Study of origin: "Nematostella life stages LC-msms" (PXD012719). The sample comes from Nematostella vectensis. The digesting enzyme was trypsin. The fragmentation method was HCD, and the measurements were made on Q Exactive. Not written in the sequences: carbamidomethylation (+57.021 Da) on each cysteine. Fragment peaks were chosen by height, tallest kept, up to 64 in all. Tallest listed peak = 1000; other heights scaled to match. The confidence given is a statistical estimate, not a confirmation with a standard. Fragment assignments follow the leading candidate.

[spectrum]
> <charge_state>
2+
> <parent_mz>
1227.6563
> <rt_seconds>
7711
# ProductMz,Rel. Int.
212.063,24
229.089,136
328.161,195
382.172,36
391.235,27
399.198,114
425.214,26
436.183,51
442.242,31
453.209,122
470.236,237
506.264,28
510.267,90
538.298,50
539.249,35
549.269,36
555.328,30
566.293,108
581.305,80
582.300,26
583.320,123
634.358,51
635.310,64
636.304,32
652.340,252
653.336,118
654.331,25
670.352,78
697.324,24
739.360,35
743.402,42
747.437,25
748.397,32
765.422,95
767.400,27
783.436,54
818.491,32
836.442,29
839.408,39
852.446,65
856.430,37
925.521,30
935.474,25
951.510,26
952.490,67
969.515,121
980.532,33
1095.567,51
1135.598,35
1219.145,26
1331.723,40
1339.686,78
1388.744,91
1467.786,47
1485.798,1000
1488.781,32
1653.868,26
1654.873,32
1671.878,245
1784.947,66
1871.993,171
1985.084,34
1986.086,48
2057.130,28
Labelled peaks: y3 +MLK at 391.235; y4 +D at 506.264; y5 +K at 634.358; y6 +I at 747.437; y10 at 1135.598; y12 +PV at 1331.723; y13 +G at 1388.744; y14 +P at 1485.798; y14²⁺ at 743.402; y15 +W at 1671.878; y15²⁺ at 836.442; y16 +L at 1784.947; y17 +S at 1871.993; y18 +I at 1985.084; b3 +NNV at 328.161; b4 +A at 399.198; b5 +A at 470.236; b6 +I at 583.320; b7 +S at 670.352; b8 +L at 783.436; b9 +W at 969.515; y14-H2O at 1467.786; y15-H2O at 1653.868; b4-NH3 at 382.172; b5-NH3 at 453.209; b6-NH3 at 566.293; b7-H2O at 652.340; b8-H2O at 765.422; b9-H2O at 951.510; b9-NH3 at 952.490; a5 at 442.242; a6 at 555.328; p-NH3²⁺ at 1219.145; y15-H2O 13C at 1654.873; y18 13C at 1986.086
Leading candidate: NNVAAISLWPGPVSTEAIKDMLK
Assignment confidence: 0.99
Modifications: none
Theoretical neutral mass: 2453.2988 Da
Precursor mass error: -0.3 ppm
Source protein: Dehydrogenase/reductase SDR family member 1 (NEMVEDRAFT_v1g172704, A7SP30)
Protein positions: 187-209
Protein's organism: Nematostella vectensis
Neutral mass: 2453.298 Da